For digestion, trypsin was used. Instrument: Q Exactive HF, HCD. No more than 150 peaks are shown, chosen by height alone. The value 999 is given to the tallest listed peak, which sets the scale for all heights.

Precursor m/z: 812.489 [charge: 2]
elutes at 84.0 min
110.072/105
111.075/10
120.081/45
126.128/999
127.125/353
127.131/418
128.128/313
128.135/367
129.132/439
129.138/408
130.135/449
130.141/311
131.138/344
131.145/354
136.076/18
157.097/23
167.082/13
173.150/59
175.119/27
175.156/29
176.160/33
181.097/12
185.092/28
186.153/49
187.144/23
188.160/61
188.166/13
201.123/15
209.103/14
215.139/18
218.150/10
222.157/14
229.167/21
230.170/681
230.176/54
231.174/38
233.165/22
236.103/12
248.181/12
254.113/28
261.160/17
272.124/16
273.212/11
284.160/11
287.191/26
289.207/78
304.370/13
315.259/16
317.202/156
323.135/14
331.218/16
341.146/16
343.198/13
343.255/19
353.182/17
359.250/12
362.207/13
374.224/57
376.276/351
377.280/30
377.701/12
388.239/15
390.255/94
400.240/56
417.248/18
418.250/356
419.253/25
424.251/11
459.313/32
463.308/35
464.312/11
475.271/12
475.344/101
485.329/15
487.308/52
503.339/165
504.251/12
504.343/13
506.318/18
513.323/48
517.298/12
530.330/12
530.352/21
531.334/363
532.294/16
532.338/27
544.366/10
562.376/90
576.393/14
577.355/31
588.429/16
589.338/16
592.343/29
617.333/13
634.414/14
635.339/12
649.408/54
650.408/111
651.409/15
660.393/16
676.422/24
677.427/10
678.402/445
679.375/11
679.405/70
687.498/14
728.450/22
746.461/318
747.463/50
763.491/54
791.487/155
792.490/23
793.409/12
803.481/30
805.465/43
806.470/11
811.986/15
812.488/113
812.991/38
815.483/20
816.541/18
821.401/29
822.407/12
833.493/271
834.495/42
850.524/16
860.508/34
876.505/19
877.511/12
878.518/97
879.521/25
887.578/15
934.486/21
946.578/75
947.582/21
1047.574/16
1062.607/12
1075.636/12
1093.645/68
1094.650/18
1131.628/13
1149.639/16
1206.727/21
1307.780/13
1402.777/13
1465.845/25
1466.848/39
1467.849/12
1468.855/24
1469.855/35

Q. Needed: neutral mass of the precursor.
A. From (m/z − 1.00728) × 2 we get 1622.963 Da.

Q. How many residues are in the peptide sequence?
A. Residue count: 11.

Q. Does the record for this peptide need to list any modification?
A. Yes, record a TMT 6/10/11-plex tag on the N-terminus and a TMT 6/10/11-plex tag on K11.

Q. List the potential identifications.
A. [TMT6plex]-STIFISPSSVK[TMT6plex]
Probability: 99%

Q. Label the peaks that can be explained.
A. 126.128 = reporter ion; 230.170 = cleaved tag; 130.135 = reporter ion; 678.402 = b4+; 129.132 = reporter ion; 127.131 = reporter ion; 129.138 = reporter ion; 128.135 = reporter ion; 531.334 = b3+; 418.250 = b2+; 131.145 = reporter ion; 127.125 = reporter ion; 376.276 = y1+; 131.138 = reporter ion; 746.461 = y5+; 128.128 = reporter ion; 130.141 = reporter ion; 833.493 = y6+; 503.339 = a3+; 317.202 = b1+; 791.487 = b5+; 812.488 = precursor++; 650.408 = a4+; 475.344 = y2+; 878.518 = b6+; 390.255 = a2+; 562.376 = y3+; 289.207 = a1+; 946.578 = y7+; 679.405 = b4+ M+1; 1093.645 = y8+; 400.240 = b2-H2O+; 763.491 = a5+; 649.408 = y4+; 747.463 = y5+ M+1; 513.323 = b3-H2O+; 120.081 = F immonium; 834.495 = y6+ M+1; 812.991 = precursor++ M+1; 231.174 = cleaved tag M+1; 860.508 = b6-H2O+; 377.280 = y1+ M+1; 803.481 = precursor-H2O++; 254.113 = internal-SPS-H2O; 185.092 = internal-SP; 532.338 = b3+ M+1; 419.253 = b2+ M+1; 879.521 = b6+ M+1; 187.144 = internal-TI-CO; 157.097 = internal-SP-CO; 792.490 = b5+ M+1; 233.165 = internal-IF-CO; 728.450 = y5-H2O+; 947.582 = y7+ M+1; 1206.727 = y9+; 815.483 = y6-H2O+; 1094.650 = y8+ M+1; 417.248 = y6++; 215.139 = internal-TI; 261.160 = internal-IF; 850.524 = a6+; 1149.639 = b9+; 272.124 = internal-SPS; 660.393 = b4-H2O+; 651.409 = a4+ M+1; 201.123 = internal-IS; 167.082 = internal-SP-H2O; 1131.628 = b9-H2O+; 504.343 = a3+ M+1; 362.207 = internal-TIF; 1307.780 = y10+; 1062.607 = b8+; 359.250 = y1-NH3+; 1075.636 = y8-H2O+; 544.366 = y3-H2O+

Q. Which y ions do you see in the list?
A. y1, y2, y3, y4, y5, y6, y7, y8, y9 and y10.